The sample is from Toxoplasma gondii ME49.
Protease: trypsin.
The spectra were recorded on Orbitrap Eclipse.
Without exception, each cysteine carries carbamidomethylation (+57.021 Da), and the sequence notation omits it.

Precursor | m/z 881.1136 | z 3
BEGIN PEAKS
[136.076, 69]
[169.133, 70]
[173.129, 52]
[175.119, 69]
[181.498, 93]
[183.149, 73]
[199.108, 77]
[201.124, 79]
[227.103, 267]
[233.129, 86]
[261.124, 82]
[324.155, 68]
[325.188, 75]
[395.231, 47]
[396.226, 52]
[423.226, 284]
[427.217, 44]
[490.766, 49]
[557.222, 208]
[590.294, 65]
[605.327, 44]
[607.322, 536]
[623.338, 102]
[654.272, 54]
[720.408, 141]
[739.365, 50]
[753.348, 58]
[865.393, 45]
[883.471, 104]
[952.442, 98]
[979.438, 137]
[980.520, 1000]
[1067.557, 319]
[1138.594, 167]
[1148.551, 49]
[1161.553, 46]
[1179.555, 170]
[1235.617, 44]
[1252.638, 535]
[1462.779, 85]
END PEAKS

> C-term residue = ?
That is arginine (R).

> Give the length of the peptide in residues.
24 residues long.

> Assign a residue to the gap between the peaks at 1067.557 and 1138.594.
Taking the difference yields 71.037, in agreement with alanine (A), residue mass 71.037.

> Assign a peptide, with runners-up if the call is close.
{"VTPEPVPSEENPINASPYLPSTFR": 0.99}

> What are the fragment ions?
136.076: Imm-Y, 173.129: a_2, 175.119: y_1, 199.108: int. TP, 201.124: b_2, 227.103: int. PE, 233.129: int. PY-CO, 261.124: int. PY, 324.155: int. PEP, 325.188: int. NPI, 396.226: int. PINA, 423.226: int. PEPV, 427.217: b_4, 490.766: y_8^2, 557.222: int. PSEEN, 590.294: y_5-NH3, 605.327: b_6-H2O, 607.322: y_5, 623.338: b_6, 654.272: int. PSEENP, 720.408: y_6, 883.471: y_7, 980.520: y_8, 1067.557: y_9, 1138.594: y_10, 1161.553: b_11-H2O, 1179.555: b_11, 1235.617: y_11-NH3, 1252.638: y_11, 1462.779: y_13

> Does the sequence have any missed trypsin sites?
No site was missed.

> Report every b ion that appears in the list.
b2, b4, b6 and b11.